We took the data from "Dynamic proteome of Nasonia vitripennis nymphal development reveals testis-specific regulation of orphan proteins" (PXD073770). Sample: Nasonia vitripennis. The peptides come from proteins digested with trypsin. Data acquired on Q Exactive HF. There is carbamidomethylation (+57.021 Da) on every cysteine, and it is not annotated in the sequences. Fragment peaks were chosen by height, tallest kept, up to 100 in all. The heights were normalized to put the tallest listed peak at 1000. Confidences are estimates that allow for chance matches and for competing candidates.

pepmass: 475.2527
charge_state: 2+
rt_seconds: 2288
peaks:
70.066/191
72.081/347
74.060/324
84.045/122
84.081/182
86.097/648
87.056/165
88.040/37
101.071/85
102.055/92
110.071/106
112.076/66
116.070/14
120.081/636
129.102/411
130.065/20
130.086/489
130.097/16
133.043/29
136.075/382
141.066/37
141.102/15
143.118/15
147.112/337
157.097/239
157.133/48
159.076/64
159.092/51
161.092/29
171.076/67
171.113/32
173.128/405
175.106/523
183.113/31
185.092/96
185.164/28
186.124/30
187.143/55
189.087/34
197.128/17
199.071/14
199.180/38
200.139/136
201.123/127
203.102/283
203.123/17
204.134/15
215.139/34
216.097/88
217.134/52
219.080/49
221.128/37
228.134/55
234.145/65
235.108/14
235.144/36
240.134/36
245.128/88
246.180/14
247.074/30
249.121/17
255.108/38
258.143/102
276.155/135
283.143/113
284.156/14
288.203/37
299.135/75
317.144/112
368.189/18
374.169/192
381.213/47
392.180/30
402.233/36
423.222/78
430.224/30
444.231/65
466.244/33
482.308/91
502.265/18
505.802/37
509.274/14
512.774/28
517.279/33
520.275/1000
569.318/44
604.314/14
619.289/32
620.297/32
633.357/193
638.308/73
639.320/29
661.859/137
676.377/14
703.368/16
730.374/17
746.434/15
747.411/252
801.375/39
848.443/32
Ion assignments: {"520.275": "y4", "86.097": "immonium L/I", "120.081": "immonium F", "175.106": "a2", "130.086": "y1-NH3", "129.102": "y1-H2O", "147.112": "y1", "74.060": "a1", "203.102": "b2", "633.357": "y5", "374.169": "int. PFE", "70.066": "immonium P", "84.081": "immonium K-NH3", "87.056": "immonium N", "200.139": "int. NI-CO", "276.155": "y2", "84.045": "immonium E-H2O", "317.144": "b3", "258.143": "y2-H2O", "185.092": "b2-H2O", "102.055": "immonium E", "245.128": "int. PF", "216.097": "int. TN", "423.222": "y3", "299.135": "b3-H2O", "228.134": "int. NI", "217.134": "int. PF-CO", "402.233": "a4", "466.244": "precursor-H2O++", "848.443": "y7", "430.224": "b4", "502.265": "y4-H2O", "730.374": "y6-NH3", "509.274": "b5-H2O"}
Matches:
#1 TTNIPFEK | 0.99
Modifications: none; Monoisotopic mass: 948.4916 Da; Precursor mass error: -0.8 ppm; Cleavages seen: 7 of 7; From protein: glutathione transferase (100118227, A0A7M6UDL9); Order taken from the database: none